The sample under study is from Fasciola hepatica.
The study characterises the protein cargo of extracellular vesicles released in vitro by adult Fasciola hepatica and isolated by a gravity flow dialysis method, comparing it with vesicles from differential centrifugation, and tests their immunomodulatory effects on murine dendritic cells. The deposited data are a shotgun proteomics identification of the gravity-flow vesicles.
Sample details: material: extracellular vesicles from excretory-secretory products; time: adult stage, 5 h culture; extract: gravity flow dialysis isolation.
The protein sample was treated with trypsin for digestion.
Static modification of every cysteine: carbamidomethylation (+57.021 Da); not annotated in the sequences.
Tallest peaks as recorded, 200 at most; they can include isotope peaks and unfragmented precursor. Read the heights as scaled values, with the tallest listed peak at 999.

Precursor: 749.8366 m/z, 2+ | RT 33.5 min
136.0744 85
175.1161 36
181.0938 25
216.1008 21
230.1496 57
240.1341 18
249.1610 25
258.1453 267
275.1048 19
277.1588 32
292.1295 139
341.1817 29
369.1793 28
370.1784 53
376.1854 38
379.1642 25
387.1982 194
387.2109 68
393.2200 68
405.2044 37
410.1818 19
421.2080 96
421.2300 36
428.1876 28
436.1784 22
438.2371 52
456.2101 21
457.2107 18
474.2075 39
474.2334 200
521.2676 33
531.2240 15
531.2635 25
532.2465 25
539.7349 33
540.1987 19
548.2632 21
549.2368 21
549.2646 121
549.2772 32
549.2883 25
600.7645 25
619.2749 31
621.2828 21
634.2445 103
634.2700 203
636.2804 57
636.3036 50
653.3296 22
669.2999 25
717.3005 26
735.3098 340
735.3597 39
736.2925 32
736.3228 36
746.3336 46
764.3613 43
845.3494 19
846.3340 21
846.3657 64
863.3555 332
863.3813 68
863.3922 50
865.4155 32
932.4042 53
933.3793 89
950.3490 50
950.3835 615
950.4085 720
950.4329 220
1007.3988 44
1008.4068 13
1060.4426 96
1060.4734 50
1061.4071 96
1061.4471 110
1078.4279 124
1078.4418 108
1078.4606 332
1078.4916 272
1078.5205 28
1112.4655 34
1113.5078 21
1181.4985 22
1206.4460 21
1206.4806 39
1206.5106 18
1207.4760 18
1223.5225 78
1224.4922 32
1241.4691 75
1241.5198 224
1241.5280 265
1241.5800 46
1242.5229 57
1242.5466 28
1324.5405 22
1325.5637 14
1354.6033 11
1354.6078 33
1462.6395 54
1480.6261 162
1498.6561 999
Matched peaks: y1 175.12 | y3 387.20 | y4 474.23 | y5 634.27 | y6 735.31 | y7 863.36 | y8 950.41 | y9 1078.46 | y9++ 539.73 | y10 1241.52 | y11 1354.61 | b3 258.15 | b4 421.21 | b5 549.26 | b6 636.30 | b7 764.36 | b8 865.42 | b10 1112.47 | b12 1324.54 | y3-NH3 370.18 | y6-H2O 717.30 | y7-H2O 845.35 | y7-NH3 846.33 | y8-H2O 932.40 | y8-NH3 933.38 | y9-H2O 1060.44 | y9-NH3 1061.45 | y9-NH3++ 531.22 | y10-H2O 1223.52 | y10-NH3 1224.49 | y11-NH3++ 669.30 | b3-H2O 240.13 | b5-H2O 531.26 | b5-NH3 532.25 | b6-NH3 619.27 | b7-H2O 746.33 | a3 230.15 | parent 1498.66 | int(YQ) 292.13 | int(YQS) 379.16 | immonium Y 136.07 | y10 iso1 1242.52
First choice: SGIYQSQTCSPDR, probability 99%
Molecular formula: C60H95N19O24S | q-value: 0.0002 | Precursor neutral mass: 1497.659 Da